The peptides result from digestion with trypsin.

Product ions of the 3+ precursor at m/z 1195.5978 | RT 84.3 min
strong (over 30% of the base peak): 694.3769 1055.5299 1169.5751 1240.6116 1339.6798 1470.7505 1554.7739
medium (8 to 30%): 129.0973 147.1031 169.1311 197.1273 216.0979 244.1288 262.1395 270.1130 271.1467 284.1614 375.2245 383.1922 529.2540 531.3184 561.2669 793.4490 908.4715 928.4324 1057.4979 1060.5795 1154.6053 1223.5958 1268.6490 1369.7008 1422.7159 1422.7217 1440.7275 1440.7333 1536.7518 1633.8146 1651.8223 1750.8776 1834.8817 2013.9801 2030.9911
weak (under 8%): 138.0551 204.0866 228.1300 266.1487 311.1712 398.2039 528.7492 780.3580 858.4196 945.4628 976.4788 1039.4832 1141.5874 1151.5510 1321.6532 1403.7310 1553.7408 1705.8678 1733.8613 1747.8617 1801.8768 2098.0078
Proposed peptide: [+26.0157]-ENLFFNHQLAVTNPVSNYTTNVFDVYGVIDK, 85%
Calculated monoisotopic mass: 3583.7623 Da
Mass error: +2.6 ppm
Intensity explained: 79%
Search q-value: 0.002
Neutral mass: 3583.772 Da
Order taken from the database: E1-L3, F4-H7, G27-V28, D30-K31
Fragment matches:
m/z 197.1273: internal PV
m/z 216.0979: internal TN
m/z 244.1288: y2-H2O
m/z 262.1395: y2
m/z 266.1487: internal PVS-H2O
m/z 284.1614: internal PVS
m/z 311.1712: internal NPV
m/z 375.2245: y3
m/z 383.1922: b3
m/z 398.2039: internal NPVS
m/z 528.7492: b8^2
m/z 529.2540: b8^2 isotope
m/z 531.3184: y5
m/z 561.2669: internal PVSNY
m/z 694.3769: y6
m/z 793.4490: y7
m/z 908.4715: y8
m/z 928.4324: b7
m/z 976.4788: b17^2
m/z 1055.5299: y9
m/z 1151.5510: b9-H2O
m/z 1154.6053: y10
m/z 1169.5751: b9
m/z 1223.5958: b10-NH3
m/z 1240.6116: b10
m/z 1268.6490: y11
m/z 1339.6798: b11
m/z 1369.7008: y12
m/z 1422.7159: b12-H2O
m/z 1440.7275: b12
m/z 1470.7505: y13
m/z 1536.7518: b13-H2O
m/z 1554.7739: b13
m/z 1633.8146: y14
m/z 1651.8223: b14
m/z 1733.8613: b15-NH3
m/z 1747.8617: y15
m/z 1750.8776: b15
m/z 1834.8817: y16
m/z 2013.9801: y18-NH3
m/z 2030.9911: y18
m/z 2098.0078: b18-NH3